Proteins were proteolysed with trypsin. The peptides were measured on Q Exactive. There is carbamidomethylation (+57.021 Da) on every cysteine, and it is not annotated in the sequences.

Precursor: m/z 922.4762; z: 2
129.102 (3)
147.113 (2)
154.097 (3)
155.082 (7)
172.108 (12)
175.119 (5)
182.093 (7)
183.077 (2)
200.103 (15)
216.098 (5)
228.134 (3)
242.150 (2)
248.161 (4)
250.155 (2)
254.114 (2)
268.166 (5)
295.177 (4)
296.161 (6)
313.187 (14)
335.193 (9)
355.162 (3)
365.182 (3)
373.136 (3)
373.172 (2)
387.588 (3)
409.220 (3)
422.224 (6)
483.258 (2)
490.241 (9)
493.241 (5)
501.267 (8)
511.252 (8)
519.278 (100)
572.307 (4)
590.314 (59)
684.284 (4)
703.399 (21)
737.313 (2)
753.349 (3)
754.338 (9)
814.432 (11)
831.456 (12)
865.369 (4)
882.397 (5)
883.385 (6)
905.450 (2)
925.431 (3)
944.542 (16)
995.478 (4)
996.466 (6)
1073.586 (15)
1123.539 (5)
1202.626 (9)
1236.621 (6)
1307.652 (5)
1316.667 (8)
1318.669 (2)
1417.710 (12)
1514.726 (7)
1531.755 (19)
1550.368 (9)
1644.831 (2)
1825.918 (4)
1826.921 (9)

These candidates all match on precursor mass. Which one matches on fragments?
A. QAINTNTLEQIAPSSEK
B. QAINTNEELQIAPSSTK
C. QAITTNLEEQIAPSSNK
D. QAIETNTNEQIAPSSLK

Answer B: QAINTNEELQIAPSSTK.

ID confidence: secure, 99%
Fragment matches:
y1	147.113
y2	248.161
y3	335.193
y4	422.224
y5	519.278
y6	590.314
y7	703.399
y8	831.456
y9	944.542
y10	1073.586
y11	1202.626
y12	1316.667
y13	1417.710
y14	1531.755
y15	1644.831
b2	200.103
b3	313.187
y1-18	129.102
y5-18	501.267
y6-18	572.307
y8-17	814.432
y14-17	1514.726
b2-18	182.093
b2-17	183.077
b3-18	295.177
b3-17	296.161
b4-18	409.220
b5-17	511.252
b7-18	753.349
b7-17	754.338
b8-18	882.397
b8-17	883.385
b9-18	995.478
b9-17	996.466
b10-18	1123.539
b11-18	1236.621
b12-18	1307.652
a2	172.108
internal-NT	216.098
internal-IN	228.134
internal-LQ	242.150
internal-NEE	373.136
internal-PSST	373.172